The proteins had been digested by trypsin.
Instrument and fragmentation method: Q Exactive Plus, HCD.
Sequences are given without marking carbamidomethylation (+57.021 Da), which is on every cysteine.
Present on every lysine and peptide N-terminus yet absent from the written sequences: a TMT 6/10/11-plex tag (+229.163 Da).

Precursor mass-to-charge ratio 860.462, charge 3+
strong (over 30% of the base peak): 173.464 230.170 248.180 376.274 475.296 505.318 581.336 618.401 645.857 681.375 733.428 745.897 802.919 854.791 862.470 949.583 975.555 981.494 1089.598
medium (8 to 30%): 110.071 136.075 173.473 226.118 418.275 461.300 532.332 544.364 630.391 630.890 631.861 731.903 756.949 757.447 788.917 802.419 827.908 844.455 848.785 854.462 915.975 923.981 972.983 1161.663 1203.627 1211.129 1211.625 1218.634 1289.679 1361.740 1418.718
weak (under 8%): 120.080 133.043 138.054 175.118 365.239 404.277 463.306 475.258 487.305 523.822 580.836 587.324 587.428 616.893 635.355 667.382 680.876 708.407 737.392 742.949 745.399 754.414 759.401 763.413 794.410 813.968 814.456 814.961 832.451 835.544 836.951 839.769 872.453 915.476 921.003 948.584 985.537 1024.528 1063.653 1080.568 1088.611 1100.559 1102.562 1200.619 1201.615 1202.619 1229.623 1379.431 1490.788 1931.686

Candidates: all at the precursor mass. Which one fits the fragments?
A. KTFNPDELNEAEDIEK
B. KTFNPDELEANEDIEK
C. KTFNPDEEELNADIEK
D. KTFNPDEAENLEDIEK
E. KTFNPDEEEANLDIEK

The peptide is KTFNPDEAENLEDIEK (D). Matched b and y ions per candidate: 19 for A, 19 for B, 18 for C, 27 for D and 18 for E.

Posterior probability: 0.99
Labelled peaks: 120.080: F immonium; 230.170: cleaved tag; 376.274: y1; 418.275: b3++; 475.296: b4++; 487.305: y2-H2O; 505.318: y2; 523.822: b5++; 581.336: b6++; 587.428: b1; 618.401: y3; 645.857: b7++; 681.375: b8++; 733.428: y4; 745.897: b9++; 794.410: b10-NH3++; 802.919: b10++; 835.544: b3; 844.455: y5-H2O; 854.462: precursor-H2O+++; 854.791: precursor-NH3+++; 862.470: y5; 915.476: b12-NH3++; 915.975: b12-NH3++ isotope; 923.981: b12++; 949.583: b4; 972.983: b13-NH3++; 975.555: y6; 981.494: b13++; 1089.598: y7; 1102.562: b15++; 1161.663: b6; 1200.619: y8-H2O; 1201.615: y8-NH3; 1202.619: y8-NH3 isotope; 1203.627: y8-NH3 2nd isotope; 1218.634: y8; 1289.679: y9; 1361.740: b8; 1418.718: y10; 1490.788: b9